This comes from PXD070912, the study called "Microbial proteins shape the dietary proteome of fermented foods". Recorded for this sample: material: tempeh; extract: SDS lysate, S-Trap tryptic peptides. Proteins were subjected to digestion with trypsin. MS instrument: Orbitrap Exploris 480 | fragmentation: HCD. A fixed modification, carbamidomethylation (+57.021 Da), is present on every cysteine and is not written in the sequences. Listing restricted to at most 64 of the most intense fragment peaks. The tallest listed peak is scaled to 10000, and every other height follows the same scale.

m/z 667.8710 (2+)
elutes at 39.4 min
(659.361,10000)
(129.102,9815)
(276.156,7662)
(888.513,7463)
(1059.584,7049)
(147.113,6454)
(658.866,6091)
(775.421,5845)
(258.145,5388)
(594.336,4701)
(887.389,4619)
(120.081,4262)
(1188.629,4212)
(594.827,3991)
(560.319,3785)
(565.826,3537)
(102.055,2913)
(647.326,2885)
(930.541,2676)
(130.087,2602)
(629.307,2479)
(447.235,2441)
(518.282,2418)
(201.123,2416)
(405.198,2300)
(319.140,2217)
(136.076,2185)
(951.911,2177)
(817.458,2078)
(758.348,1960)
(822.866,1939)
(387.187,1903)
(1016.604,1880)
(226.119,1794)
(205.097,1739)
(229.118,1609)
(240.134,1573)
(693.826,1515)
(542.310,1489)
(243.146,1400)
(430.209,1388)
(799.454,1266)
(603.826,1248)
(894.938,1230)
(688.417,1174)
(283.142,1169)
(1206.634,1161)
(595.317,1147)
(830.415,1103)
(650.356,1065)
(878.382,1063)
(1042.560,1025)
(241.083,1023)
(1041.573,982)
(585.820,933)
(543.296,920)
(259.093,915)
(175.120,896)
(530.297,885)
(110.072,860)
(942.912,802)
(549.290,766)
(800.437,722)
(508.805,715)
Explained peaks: 659.361 (prec-NH3(2+)) | 129.102 (y1-H2O) | 276.156 (y2) | 888.513 (y7) | 1059.584 (b9) | 147.113 (y1) | 658.866 (prec-H2O(2+)) | 775.421 (y6) | 258.145 (y2-H2O) | 594.336 (y10(2+)) | 120.081 (imm(F)) | 1188.629 (b10) | 560.319 (b5) | 565.826 (y9(2+)) | 102.055 (imm(E)) | 647.326 (y5) | 930.541 (b8) | 130.087 (y1-NH3) | 447.235 (b4) | 518.282 (y4) | 405.198 (y3) | 319.140 (b3) | 817.458 (b7) | 387.187 (y3-H2O) | 1016.604 (y8) | 205.097 (b2) | 542.310 (b5-H2O) | 243.146 (int(NK)) | 430.209 (b4-NH3) | 799.454 (b7-H2O) | 688.417 (b6) | 1042.560 (b9-NH3) | 241.083 (int(EE-H2O)) | 1041.573 (b9-H2O) | 543.296 (b5-NH3) | 259.093 (int(EE)) | 530.297 (b9(2+)) | 800.437 (b7-NH3) | 508.805 (y8(2+))
Peptide matches: {"FGNKLKEIEEK": 0.99}
Modified residues: none
Elemental formula: C60H99N15O19
Theoretical neutral mass: 1333.7242 Da
Mass error: +2.5 ppm
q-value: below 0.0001
Precursor neutral mass: 1333.727 Da